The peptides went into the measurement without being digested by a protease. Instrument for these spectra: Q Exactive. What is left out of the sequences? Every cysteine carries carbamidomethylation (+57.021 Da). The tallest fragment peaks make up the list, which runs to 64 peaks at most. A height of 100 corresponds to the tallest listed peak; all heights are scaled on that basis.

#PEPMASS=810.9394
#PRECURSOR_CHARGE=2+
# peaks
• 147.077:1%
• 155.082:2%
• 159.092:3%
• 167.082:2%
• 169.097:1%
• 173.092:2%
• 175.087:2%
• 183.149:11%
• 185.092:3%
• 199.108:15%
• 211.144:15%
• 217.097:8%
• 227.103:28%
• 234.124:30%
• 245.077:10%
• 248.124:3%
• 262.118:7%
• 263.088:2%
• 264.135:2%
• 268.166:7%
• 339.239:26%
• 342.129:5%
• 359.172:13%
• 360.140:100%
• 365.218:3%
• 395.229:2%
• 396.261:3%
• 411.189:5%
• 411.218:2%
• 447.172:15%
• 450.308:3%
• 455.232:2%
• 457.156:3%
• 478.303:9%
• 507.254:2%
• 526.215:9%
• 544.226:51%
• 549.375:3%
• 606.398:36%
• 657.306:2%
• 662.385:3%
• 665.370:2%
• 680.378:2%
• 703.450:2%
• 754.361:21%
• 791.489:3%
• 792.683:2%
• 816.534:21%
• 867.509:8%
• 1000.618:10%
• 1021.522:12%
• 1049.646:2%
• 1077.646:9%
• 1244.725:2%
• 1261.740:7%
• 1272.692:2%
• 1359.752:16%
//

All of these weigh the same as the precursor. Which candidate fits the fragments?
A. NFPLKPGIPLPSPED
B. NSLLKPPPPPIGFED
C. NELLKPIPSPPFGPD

A, that is, NFPLKPGIPLPSPED. The matched b and y ions number 14 for A, 1 for B and 0 for C.

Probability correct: 99%
Marked peaks: 263.088 -> y2, 360.140 -> y3, 447.172 -> y4, 544.226 -> y5, 657.306 -> y6, 754.361 -> y7, 1021.522 -> y10, 1359.752 -> y13, 680.378 -> y13²⁺, 262.118 -> b2, 359.172 -> b3, 867.509 -> b8, 1077.646 -> b10, 1261.740 -> b12, 245.077 -> y2-H2O, 342.129 -> y3-H2O, 526.215 -> y5-H2O, 455.232 -> b4-NH3, 234.124 -> a2, 1049.646 -> a10, 155.082 -> int(PG), 167.082 -> int(PS-H2O), 183.149 -> int(PL-CO), 185.092 -> int(PS), 199.108 -> int(PE-CO), 211.144 -> int(PL), 227.103 -> int(PE), 268.166 -> int(PGI), 339.239 -> int(PLK), 365.218 -> int(PGIP), 395.229 -> int(PLPS), 396.261 -> int(LKPG), 411.189 -> int(PSPE), 478.303 -> int(PGIPL), 606.398 -> int(PLKPGI)